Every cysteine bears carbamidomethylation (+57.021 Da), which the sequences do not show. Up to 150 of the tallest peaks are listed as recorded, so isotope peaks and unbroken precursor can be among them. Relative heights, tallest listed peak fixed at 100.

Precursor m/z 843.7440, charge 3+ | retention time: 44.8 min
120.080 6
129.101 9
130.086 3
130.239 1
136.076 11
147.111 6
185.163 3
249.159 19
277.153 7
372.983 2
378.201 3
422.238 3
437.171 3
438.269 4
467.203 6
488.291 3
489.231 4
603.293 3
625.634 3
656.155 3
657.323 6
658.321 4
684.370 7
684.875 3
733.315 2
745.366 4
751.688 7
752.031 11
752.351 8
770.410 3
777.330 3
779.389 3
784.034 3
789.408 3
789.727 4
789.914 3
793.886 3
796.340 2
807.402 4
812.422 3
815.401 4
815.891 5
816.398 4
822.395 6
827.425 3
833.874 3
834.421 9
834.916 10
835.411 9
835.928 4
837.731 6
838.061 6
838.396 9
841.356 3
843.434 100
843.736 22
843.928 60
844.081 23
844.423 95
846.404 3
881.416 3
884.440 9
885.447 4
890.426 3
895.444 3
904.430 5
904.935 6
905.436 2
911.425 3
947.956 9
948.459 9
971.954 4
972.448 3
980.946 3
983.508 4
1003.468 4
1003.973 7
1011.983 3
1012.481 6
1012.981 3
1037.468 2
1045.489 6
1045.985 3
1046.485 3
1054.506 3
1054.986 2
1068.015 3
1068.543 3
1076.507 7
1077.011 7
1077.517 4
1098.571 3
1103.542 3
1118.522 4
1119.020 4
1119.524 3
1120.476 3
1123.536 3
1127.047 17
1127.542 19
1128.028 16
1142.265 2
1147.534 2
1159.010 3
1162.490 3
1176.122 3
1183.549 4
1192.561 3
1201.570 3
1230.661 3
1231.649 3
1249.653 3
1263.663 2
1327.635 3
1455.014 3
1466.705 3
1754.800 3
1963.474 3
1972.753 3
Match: YLTEQSGHMDNRQSLLSFFQK
Reliability: 0.99
Lower-ranked matches: none
Mods: none
Molecular formula: C111H169N31O35S
Calculated monoisotopic mass: 2528.2118 Da
Cleavages seen: 11 of 20
Residues whose order the peaks leave open: Y1-L2, G7-H8, M9-D10, N11-S17
Assigned peaks: 120.080 (immonium F), 129.101 (y1-H2O), 130.086 (y1-NH3), 136.076 (immonium Y), 147.111 (y1), 249.159 (a2), 277.153 (b2), 378.201 (b3), 422.238 (y3), 489.231 (b4-H2O), 684.370 (y11^2+), 684.875 (y11^2+ isotope), 751.688 (y19^3+), 807.402 (y13^2+), 837.731 (precursor-H2O^3+), 838.061 (precursor-H2O^3+ isotope), 838.396 (precursor-H2O^3+ 2nd isotope), 843.736 (precursor^3+), 895.444 (y15-H2O^2+), 904.430 (y15^2+), 904.935 (y15^2+ isotope), 905.436 (y15^2+ 2nd isotope), 947.956 (y16^2+), 948.459 (y16^2+ isotope), 971.954 (b17-H2O^2+), 972.448 (b17-H2O^2+ isotope), 980.946 (b17^2+), 1003.468 (y17-NH3^2+), 1003.973 (y17-NH3^2+ isotope), 1011.983 (y17^2+), 1012.481 (y17^2+ isotope), 1012.981 (y17^2+ 2nd isotope), 1045.489 (b18-H2O^2+), 1045.985 (b18-H2O^2+ isotope), 1046.485 (b18-H2O^2+ 2nd isotope), 1054.506 (b18^2+), 1068.015 (y18-NH3^2+), 1076.507 (y18^2+), 1077.011 (y18^2+ isotope), 1077.517 (y18^2+ 2nd isotope), 1118.522 (y19-NH3^2+), 1119.020 (y19-NH3^2+ isotope), 1119.524 (y19-NH3^2+ 2nd isotope), 1127.047 (y19^2+), 1127.542 (y19^2+ isotope), 1128.028 (b19^2+), 1162.490 (b10), 1183.549 (b20-NH3^2+)

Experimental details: Fragmentation was done with HCD. Sample: chemically synthesised peptides.